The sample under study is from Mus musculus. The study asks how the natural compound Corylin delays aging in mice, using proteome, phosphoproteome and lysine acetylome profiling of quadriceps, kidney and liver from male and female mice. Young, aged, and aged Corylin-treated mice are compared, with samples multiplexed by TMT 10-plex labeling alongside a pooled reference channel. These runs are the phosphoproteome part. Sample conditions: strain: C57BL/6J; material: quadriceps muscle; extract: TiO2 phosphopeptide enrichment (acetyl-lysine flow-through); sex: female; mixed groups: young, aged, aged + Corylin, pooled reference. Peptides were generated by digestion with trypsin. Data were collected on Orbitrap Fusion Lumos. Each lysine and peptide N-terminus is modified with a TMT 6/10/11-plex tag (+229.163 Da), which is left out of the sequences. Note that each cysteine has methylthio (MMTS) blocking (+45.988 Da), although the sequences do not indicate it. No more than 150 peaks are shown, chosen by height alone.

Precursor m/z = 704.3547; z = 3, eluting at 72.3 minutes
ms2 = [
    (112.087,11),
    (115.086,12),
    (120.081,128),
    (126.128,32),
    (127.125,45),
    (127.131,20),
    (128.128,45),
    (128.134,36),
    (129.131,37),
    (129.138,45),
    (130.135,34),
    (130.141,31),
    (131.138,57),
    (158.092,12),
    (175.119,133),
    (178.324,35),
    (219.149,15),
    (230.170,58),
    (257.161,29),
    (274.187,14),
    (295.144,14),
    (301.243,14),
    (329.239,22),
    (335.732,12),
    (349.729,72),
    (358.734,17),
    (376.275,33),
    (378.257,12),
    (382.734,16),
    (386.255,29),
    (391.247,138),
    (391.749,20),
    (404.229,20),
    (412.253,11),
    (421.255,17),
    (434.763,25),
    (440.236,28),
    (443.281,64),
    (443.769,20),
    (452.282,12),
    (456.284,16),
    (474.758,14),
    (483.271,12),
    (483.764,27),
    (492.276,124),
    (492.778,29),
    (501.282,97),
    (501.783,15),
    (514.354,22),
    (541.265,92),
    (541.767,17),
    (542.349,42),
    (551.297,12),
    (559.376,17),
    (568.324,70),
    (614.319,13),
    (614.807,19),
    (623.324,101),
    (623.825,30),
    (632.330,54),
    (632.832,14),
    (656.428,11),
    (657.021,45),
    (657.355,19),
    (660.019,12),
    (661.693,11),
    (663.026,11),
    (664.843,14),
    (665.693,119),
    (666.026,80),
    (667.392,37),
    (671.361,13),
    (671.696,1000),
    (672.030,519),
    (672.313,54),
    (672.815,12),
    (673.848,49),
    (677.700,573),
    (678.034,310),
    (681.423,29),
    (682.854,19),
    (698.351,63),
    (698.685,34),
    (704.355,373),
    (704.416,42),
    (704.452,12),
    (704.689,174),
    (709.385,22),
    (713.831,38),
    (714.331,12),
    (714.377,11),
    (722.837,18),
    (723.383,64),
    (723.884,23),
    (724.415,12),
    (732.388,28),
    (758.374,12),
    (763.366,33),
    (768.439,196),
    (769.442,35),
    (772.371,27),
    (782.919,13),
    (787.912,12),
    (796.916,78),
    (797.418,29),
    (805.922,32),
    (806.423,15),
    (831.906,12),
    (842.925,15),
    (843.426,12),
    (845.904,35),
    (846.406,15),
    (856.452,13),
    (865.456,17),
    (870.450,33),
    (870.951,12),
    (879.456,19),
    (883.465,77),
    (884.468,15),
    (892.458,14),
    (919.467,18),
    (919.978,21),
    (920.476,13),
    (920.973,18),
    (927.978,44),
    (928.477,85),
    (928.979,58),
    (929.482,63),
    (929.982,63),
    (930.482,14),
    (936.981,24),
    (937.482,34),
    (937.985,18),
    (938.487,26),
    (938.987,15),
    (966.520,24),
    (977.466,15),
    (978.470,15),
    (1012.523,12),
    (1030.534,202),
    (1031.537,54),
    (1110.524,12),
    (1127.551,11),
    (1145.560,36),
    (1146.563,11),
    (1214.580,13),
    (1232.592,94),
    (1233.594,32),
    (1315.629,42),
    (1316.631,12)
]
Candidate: VNVRT[+79.9663]SDFDTVFFVR (prob. 98%)
Molecular formula: C90[13C]4H145N23[15N]O29P; Calculated monoisotopic mass: 2110.0451 Da; Precursor error: -1.4 ppm; Share of listed intensity explained: 68%; Cleavages seen: 14 of 14; From protein: Myosin-binding protein C, fast-type (Mybpc2, Q5XKE0); Organism: Mus musculus; Residues the ladder does not order: none
Matched peaks: 671.696 is p-H3PO4^3, 672.030 is p-H3PO4^3+i, 704.355 is p^3, 1030.534 is y(8), 768.439 is y(6), 704.689 is p^3+i, 391.247 is b(5)-H3PO4^2, 175.119 is y(1), 120.081 is imm. F, 492.276 is b(7)-H3PO4^2, 623.324 is b(9)-H3PO4^2, 1232.592 is y(10), 541.265 is b(7)^2, 796.916 is b(12)-H3PO4^2, 883.465 is y(7), 349.729 is b(4)^2, 568.324 is y(4), 723.383 is b(11)-H3PO4^2, 443.281 is b(2), 698.351 is p-H2O^3, 230.170 is cleaved tag, 131.138 is tag reporter, 1031.537 is y(8)+i, 672.313 is b(9)^2, 673.848 is b(10)-H3PO4^2, 128.128 is tag reporter, 129.138 is tag reporter, 127.125 is tag reporter, 1315.629 is y(11)-H3PO4, 542.349 is b(3), 713.831 is b(10)-H2O^2, 667.392 is y(5), 129.131 is tag reporter, 1145.560 is y(9), 128.134 is tag reporter, 769.442 is y(6)+i, 845.904 is b(12)^2, 698.685 is p-H2O^3+i, 130.135 is tag reporter, 870.450 is b(13)-H3PO4^2, 763.366 is b(11)-H2O^2, 126.128 is tag reporter, 1233.594 is y(10)+i, 130.141 is tag reporter, 623.825 is b(9)-H3PO4^2+i, 257.161 is y(2)-NH3, 492.778 is b(7)-H3PO4^2+i, 797.418 is b(12)-H3PO4^2+i, 681.423 is b(4)-NH3, 440.236 is b(5)^2, 772.371 is b(11)^2, 434.763 is b(6)-H3PO4^2, 723.884 is b(11)-H3PO4^2+i, 514.354 is a(3), 329.239 is b(1), 404.229 is y(3)-NH3, 127.131 is tag reporter, 391.749 is b(5)-H3PO4^2+i, 879.456 is b(5), 722.837 is b(10)^2, 421.255 is y(3), 865.456 is y(7)-H2O, 541.767 is b(7)^2+i, 846.406 is b(12)^2+i, 884.468 is y(7)+i, 842.925 is y(14)-H3PO4^2, 295.144 is int(FF), 301.243 is a(1), 274.187 is y(2), 1214.580 is y(10)-H2O, 714.331 is b(10)-H2O^2+i, 551.297 is y(4)-NH3, 1316.631 is y(11)-H3PO4+i, 672.815 is b(9)^2+i, 870.951 is b(13)-H3PO4^2+i, 843.426 is y(14)-H3PO4^2+i, 1012.523 is y(8)-H2O, 158.092 is y(1)-NH3, 112.087 is imm. R-NH3, 1127.551 is y(9)-H2O, 1146.563 is y(9)+i